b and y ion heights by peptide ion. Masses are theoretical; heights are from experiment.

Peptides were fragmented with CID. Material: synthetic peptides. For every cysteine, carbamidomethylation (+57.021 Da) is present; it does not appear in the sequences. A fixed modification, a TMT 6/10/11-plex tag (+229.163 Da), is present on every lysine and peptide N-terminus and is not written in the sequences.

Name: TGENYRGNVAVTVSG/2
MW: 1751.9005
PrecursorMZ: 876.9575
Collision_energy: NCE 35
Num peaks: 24
331.218 2 b1
388.239 1 b2
517.282 6 b3
561.281 3 b8(2+)
610.815 9 b9(2+)
631.325 3 b4
632.361 7 y7
646.333 37 b10(2+)
695.867 57 b11(2+)
746.404 100 y8
794.388 5 b5
795.925 67 b13(2+)
803.426 1 y9
839.442 46 b14(2+)
950.489 4 b6
959.527 2 y10
1121.554 2 b8
1122.590 4 y11
1220.622 5 b9
1236.633 8 y12
1291.659 6 b10
1390.728 8 b11
1422.697 5 y14
1491.775 2 b12

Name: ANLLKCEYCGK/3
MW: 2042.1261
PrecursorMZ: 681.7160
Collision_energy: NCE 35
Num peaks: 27
301.207 10 b1
376.276 20 y1
378.699 2 y4(2+)
415.250 15 b2
433.297 21 y2
499.842 52 b5(2+)
523.236 4 y6(2+)
528.334 21 b3
579.857 25 b6(2+)
593.328 35 y3
641.418 22 b4
644.378 100 b7(2+)
701.865 38 y7(2+)
725.910 26 b8(2+)
756.391 52 y4
758.407 40 y8(2+)
805.925 26 b9(2+)
814.949 17 y9(2+)
834.436 8 b10(2+)
871.970 37 y10(2+)
885.434 15 y5
998.676 3 b5
1045.464 25 y6
1158.707 2 b6
1287.750 3 b7
1402.722 2 y7
1515.806 1 y8

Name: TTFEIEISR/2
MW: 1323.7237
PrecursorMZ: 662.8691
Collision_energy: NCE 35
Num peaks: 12
331.218 9 b1
375.235 36 y3
579.334 9 b3
617.362 55 y5
708.377 55 b4
746.404 9 y6
821.461 27 b5
893.473 18 y7
950.503 100 b6
994.520 36 y8
1063.587 27 b7
1150.619 27 b8

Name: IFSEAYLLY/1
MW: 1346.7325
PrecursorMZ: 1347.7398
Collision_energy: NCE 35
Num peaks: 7
490.323 2 b2
577.355 3 b3
706.397 13 b4
777.434 25 b5
940.498 57 b6
1053.582 100 b7
1166.666 96 b8

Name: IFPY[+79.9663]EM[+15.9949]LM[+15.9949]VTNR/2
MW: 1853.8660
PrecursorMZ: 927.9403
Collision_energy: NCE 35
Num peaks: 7
343.254 5 b1
489.278 1 y4
490.323 10 b2
896.433 100 y7
1365.558 8 y10
1366.603 4 b8
1512.626 4 y11

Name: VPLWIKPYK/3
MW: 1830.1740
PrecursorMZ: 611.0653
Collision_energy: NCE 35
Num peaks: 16
188.642 1 y1(2+)
329.239 27 b1
376.276 4 y1
497.328 12 y4(2+)
539.375 4 b3
553.871 4 y5(2+)
598.402 31 b6(2+)
636.392 29 y3
646.928 9 b7(2+)
703.452 2 y7(2+)
725.455 3 b4
728.460 2 b8(2+)
751.979 100 y8(2+)
838.539 27 b5
993.650 4 y4
1106.734 2 y5

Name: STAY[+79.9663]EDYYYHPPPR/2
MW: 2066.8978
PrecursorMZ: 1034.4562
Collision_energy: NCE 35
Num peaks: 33
317.202 2 b1
369.224 4 y3
418.250 3 b2
466.277 50 y4
489.287 4 b3
603.336 14 y5
604.280 3 y9(2+)
668.801 2 y10(2+)
732.317 5 b4
766.399 8 y6
790.316 5 y11(2+)
801.821 3 b10(2+)
825.835 3 y12(2+)
850.348 2 b11(2+)
861.359 8 b5
876.359 3 y13(2+)
898.874 5 b12(2+)
929.463 12 y7
947.400 5 b13(2+)
976.386 100 b6
1092.526 64 y8
1139.450 4 b7
1207.553 11 y9
1302.513 10 b8
1336.596 3 y10
1465.576 10 b9
1579.625 3 y11
1602.635 36 b10
1650.662 2 y12
1699.688 1 b11
1751.710 3 y13
1796.741 2 b12
1893.793 1 b13

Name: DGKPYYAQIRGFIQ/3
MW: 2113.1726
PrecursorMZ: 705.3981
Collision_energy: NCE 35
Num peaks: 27
260.160 3 y2
345.197 31 b1
367.221 2 y6(2+)
380.242 34 b3(2+)
402.219 3 b2
428.768 3 b4(2+)
510.300 37 b5(2+)
591.832 43 b6(2+)
620.352 9 y5
627.350 28 b7(2+)
678.359 9 y11(2+)
691.379 58 b8(2+)
733.436 8 y6
747.922 25 b9(2+)
759.477 8 b3
825.972 8 b10(2+)
854.483 3 b11(2+)
856.988 9 y12(2+)
861.494 11 y7
885.499 100 y13(2+)
928.017 45 b12(2+)
932.531 23 y8
984.559 42 b13(2+)
1095.595 14 y9
1253.693 2 b7
1258.658 3 y10
1355.711 20 y11

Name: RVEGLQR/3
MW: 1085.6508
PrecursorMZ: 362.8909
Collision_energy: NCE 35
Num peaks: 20
175.119 47 y1
193.639 19 b1(2+)
208.634 5 y3(2+)
237.145 3 y4(2+)
243.174 7 b2(2+)
301.666 2 y5(2+)
303.178 40 y2
307.695 64 b3(2+)
336.206 34 b4(2+)
351.201 18 y6(2+)
386.271 9 b1
392.748 70 b5(2+)
416.262 26 y3
456.777 100 b6(2+)
473.283 74 y4
485.340 2 b2
602.326 9 y5
671.404 1 b4
701.394 5 y6
784.488 4 b5

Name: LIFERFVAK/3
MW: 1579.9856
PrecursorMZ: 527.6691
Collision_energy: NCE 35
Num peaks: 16
273.694 1 y3(2+)
343.254 22 b1
376.276 36 y1
425.279 94 y5(2+)
444.779 100 b5(2+)
447.313 88 y2
456.338 30 b2
489.800 6 y6(2+)
518.313 6 b6(2+)
546.381 37 y3
563.335 18 y7(2+)
567.847 7 b7(2+)
603.407 37 b3
619.877 67 y8(2+)
693.450 61 y4
732.449 49 b4

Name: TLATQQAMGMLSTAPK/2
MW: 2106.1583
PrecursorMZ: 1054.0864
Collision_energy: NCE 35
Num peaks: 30
331.218 5 b1
376.276 14 y1
444.302 12 b2
473.328 100 y2
515.339 20 b3
544.366 18 y3
616.387 12 b4
645.413 14 y4
732.445 32 y5
744.445 21 b5
845.529 25 y6
872.504 34 b6
943.541 51 b7
976.570 13 y7
1033.591 37 y8
1074.582 30 b8
1131.603 21 b9
1164.632 26 y9
1235.669 27 y10
1262.643 34 b10
1363.728 15 y11
1375.728 33 b11
1462.760 14 b12
1491.786 8 y12
1563.807 6 b13
1592.834 12 y13
1634.844 20 b14
1663.871 8 y14
1731.897 3 b15
1776.955 4 y15